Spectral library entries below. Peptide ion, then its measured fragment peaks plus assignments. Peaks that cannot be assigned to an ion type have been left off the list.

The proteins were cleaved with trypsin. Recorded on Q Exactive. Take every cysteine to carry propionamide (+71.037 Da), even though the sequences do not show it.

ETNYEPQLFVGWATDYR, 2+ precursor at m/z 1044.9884
```
120.08|65 imm. F
136.08|205 imm. Y
175.12|131 y1
213.09|94 b2-18
226.12|188 internal PQ
231.10|61 b2
250.12|105 internal NY-28
278.11|72 internal NY
293.11|77 internal YE
327.13|286 b3-18
338.18|503 y2
339.20|136 internal PQL
345.14|185 b3
407.16|73 internal NYE
480.21|68 a4
486.27|67 internal PQLF
490.19|78 b4-18
508.20|90 b4
585.34|58 internal PQLFV
625.29|114 y5
811.38|63 y6
868.40|326 y7
967.46|192 y8
1114.53|253 y9
1227.62|125 y10
1452.73|999 y12
1581.78|117 y13
```
Estimated confidence: 0.99

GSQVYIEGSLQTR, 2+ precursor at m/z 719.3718
```
101.07|760 imm. Q
127.05|72 b2-18
136.08|130 imm. Y
145.06|53 b2
175.12|158 y1
198.09|45 internal SQ-18
200.14|61 internal QV-28
216.10|45 internal SQ
228.13|51 internal QV
235.14|42 internal VY-28
255.11|272 b3-18
263.14|56 internal VY
273.12|474 b3
276.17|54 y2
344.19|106 a4
354.18|38 b4-18
372.19|211 b4
387.20|37 y3-17
404.23|54 y3
507.26|52 a5
535.25|61 b5
604.34|83 y5
661.36|542 y6
772.40|53 y7-18
790.41|655 y7
903.49|706 y8
1066.55|999 y9
1165.62|226 y10
```
Estimated confidence: 0.99

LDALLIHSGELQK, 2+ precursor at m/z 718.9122
```
101.07|125 imm. Q
110.07|498 imm. H
129.10|271 y1-18
130.09|117 y1-17
147.11|198 y1
201.12|114 a2
215.14|111 internal EL-28
229.12|484 b2
243.13|91 internal EL
258.14|121 y2-17
298.21|103 internal ALL
300.16|999 b3
385.24|189 a4
388.25|86 y3
399.71|129 y7^2+
413.24|460 b4
498.33|81 a5
526.32|198 b5
574.32|138 y5
604.85|97 y11^2+
661.35|353 y6
798.41|617 y7
911.50|429 y8
1024.58|266 y9
1049.57|121 b10
```
Estimated confidence: 0.99